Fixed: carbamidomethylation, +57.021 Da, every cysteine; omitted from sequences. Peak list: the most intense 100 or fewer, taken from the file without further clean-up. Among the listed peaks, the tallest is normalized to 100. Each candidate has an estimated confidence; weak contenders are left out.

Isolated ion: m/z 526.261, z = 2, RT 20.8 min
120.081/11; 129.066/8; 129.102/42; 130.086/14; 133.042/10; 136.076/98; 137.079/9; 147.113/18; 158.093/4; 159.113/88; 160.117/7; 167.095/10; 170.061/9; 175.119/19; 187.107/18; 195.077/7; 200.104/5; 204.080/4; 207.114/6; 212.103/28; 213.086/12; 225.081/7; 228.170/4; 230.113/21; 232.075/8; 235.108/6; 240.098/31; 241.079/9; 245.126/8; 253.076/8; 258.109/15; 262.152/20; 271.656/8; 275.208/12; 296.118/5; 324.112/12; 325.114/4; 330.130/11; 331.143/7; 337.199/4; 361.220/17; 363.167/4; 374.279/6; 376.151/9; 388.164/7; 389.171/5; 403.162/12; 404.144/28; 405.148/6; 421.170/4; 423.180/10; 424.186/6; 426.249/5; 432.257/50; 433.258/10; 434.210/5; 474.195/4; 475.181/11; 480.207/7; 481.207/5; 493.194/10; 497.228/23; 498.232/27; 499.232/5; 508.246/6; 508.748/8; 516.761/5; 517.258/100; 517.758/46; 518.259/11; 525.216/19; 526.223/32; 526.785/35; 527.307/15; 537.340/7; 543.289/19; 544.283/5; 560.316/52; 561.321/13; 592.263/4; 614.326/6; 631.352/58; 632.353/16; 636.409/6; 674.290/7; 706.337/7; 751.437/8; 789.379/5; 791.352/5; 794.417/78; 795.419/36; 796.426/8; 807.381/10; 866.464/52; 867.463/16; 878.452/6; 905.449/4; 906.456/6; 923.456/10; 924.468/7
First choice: QQ[Deamidated]YAQAVSR
ID confidence: 99%
Modified residues: deamidation on Q2; Molecular formula: C44H70N14O16; Calculated monoisotopic mass: 1050.5094 Da; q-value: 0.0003; Precursor neutral mass: 1050.507 Da; Residues the ladder does not order: none
Identified fragments: 517.258 -> parent-H2O++, 136.076 -> imm Y, 159.113 -> internal VS-CO, 794.417 -> y7, 631.352 -> y6, 560.316 -> y5, 432.257 -> y4, 517.758 -> parent-H2O++ 13C, 795.419 -> y7 13C, 240.098 -> b2-H2O, 404.144 -> b3-NH3, 230.113 -> a2, 262.152 -> y2, 543.289 -> y5-NH3, 175.119 -> y1, 187.107 -> internal VS, 361.220 -> y3, 632.353 -> y6 13C, 258.109 -> b2, 561.321 -> y5 13C, 403.162 -> b3-H2O, 518.259 -> parent-H2O++ 13C2, 475.181 -> b4-NH3, 923.456 -> y8, 433.258 -> y4 13C, 137.079 -> imm Y 13C, 241.079 -> b2-NH3, 245.126 -> y2-NH3, 271.656 -> y5-H2O++, 796.426 -> y7 13C2, 924.468 -> y8 13C, 160.117 -> internal VS-CO 13C, 207.114 -> internal YA-CO, 614.326 -> y6-NH3, 405.148 -> b3-NH3 13C, 235.108 -> internal YA, 200.104 -> internal AQ, 474.195 -> b4-H2O, 363.167 -> internal YAQ, 158.093 -> y1-NH3, 905.449 -> y8-H2O, 421.170 -> b3

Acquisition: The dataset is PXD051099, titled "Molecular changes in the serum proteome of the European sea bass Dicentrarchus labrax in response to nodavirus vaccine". In terms of species, the sample is from Dicentrarchus labrax. Sample conditions: material: blood serum. Proteins were subjected to digestion with trypsin. The data come from Orbitrap Exploris 480.